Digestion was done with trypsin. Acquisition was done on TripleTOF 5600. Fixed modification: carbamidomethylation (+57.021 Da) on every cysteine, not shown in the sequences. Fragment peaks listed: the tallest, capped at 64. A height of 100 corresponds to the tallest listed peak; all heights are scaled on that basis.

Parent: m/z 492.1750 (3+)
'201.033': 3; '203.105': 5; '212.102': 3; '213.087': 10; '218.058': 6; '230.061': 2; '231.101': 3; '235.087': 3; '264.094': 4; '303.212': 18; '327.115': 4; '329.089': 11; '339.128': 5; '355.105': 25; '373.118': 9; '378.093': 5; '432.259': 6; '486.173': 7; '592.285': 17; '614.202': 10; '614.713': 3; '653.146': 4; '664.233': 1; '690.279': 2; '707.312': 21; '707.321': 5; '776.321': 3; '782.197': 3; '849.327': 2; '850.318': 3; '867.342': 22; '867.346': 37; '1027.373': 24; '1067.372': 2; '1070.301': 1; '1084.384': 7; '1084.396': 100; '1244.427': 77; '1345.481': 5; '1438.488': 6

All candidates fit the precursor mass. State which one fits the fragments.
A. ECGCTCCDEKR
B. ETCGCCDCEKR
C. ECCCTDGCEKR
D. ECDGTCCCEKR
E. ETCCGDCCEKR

Final answer: B, ETCGCCDCEKR.

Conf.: 0.99
Fragment matches:
- y2, 303.212
- y3, 432.259
- y4, 592.285
- y5, 707.312
- y6, 867.346
- y7, 1027.373
- y8, 1084.396
- y9, 1244.427
- y10, 1345.481
- b2, 231.101
- y5-NH3, 690.279
- y6-H2O, 849.327
- y6-NH3, 850.318
- y8-NH3, 1067.372
- y9-NH3 2+, 614.202
- y10-H2O 2+, 664.233
- b2-H2O, 213.087
- b3-H2O, 373.118
- a2, 203.105
- prec-H2O 3+, 486.173
- internal-CG, 218.058